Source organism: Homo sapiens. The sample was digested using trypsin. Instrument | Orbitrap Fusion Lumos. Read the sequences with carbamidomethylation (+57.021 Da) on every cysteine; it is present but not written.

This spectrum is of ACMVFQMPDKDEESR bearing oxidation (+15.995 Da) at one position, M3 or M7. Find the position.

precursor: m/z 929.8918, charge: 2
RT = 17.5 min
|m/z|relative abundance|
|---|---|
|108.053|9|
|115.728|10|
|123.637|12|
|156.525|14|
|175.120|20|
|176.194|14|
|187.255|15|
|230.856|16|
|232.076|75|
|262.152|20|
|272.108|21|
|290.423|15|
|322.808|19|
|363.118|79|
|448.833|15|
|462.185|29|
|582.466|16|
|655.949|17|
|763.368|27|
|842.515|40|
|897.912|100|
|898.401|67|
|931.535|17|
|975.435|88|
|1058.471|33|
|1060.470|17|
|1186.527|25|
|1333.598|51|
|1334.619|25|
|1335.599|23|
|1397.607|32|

Localization to M7 is in line with b3+ at 363.118, b4+ at 462.185 and y11+ at 1397.607; localization to M3 is not. The modification is on M7: ACMVFQM[Oxidation]PDKDEESR.

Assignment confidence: firm
Fragment annotation:
175.12 y1+
262.15 y2+
763.37 y6+
975.44 y8+
1397.61 y11+
232.08 b2+
363.12 b3+
462.19 b4+